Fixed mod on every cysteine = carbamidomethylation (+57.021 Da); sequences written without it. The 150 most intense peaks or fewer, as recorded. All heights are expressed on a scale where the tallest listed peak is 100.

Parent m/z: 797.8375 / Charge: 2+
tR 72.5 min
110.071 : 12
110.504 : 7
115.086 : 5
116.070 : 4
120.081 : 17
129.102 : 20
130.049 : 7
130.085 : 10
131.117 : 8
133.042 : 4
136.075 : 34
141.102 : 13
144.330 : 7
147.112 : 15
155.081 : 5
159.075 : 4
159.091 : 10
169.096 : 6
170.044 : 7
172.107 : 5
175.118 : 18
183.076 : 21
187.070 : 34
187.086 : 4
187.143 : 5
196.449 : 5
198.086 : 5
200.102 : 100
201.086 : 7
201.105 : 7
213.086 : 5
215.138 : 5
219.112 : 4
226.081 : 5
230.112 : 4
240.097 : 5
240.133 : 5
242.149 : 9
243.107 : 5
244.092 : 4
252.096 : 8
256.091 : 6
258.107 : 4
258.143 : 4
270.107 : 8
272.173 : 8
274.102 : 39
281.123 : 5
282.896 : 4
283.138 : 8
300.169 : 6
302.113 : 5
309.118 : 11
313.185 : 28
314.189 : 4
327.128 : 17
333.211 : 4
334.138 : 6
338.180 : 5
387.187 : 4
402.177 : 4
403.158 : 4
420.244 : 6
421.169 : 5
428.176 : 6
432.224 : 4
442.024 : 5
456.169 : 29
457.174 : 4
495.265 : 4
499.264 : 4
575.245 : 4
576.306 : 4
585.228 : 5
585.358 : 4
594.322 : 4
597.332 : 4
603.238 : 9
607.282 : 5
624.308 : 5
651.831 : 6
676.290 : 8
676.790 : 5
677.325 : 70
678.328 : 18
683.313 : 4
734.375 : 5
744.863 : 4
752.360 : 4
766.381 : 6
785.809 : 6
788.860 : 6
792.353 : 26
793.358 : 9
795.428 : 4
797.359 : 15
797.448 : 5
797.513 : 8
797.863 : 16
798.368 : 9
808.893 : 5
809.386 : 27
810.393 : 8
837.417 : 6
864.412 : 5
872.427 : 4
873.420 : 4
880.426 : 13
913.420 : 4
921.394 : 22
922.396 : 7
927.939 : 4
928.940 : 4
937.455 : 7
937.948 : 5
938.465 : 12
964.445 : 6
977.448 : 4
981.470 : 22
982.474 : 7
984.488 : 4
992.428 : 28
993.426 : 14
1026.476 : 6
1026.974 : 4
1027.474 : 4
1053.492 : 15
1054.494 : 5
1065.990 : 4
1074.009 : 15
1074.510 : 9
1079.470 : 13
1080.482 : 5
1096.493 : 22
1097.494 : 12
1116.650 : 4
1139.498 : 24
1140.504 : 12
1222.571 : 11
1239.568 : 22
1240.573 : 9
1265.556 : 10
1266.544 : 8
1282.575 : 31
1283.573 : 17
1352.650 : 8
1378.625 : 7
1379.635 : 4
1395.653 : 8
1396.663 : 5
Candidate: [-17.0265]-QASGEFAEDPCSSVK
Certainty: 0.99
Modifications: cyclisation to pyroglutamate on the N-terminus
Formula: C66H99N17O27S
Calculated mass: 1593.6617 Da
Precursor error: -0.8 ppm
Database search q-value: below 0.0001
Protein match: Catenin alpha-1 (ctnna1, A0A671TZE5)
Species: Sparus aurata
Labelled peaks: 677.33 y6 | 274.10 internal-SGE | 456.17 b5 | 992.43 y9 | 792.35 y7 | 1139.50 y10 | 921.39 y8 | 183.08 b2 | 129.10 y1-H2O | 678.33 y6 isotope | 120.08 imm(F) | 327.13 b4 | 147.11 y1 | 993.43 y9 isotope | 1140.50 y10 isotope | 309.12 b4-H2O | 130.09 y1-NH3 | 603.24 b6 | 793.36 y7 isotope | 252.10 b3-H2O | 270.11 b3 | 922.40 y8 isotope | 256.09 internal-SGE-H2O | 428.18 a5 | 420.24 y4 | 334.14 internal-GEF | 155.08 a2 | 421.17 internal-SGEF | 585.23 b6-H2O | 333.21 y3 | 457.17 b5 isotope | 575.25 a6 | 133.04 imm(C(cam))

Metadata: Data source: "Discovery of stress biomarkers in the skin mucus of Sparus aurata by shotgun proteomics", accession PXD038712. Material from Sparus aurata was analysed. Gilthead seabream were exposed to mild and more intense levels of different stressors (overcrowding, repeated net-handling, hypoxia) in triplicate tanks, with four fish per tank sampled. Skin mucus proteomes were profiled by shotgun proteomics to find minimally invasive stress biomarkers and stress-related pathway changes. Sample conditions: material: skin mucus; treatment: repeated net-handling. The digestion used trypsin. Instrument of acquisition: Q Exactive.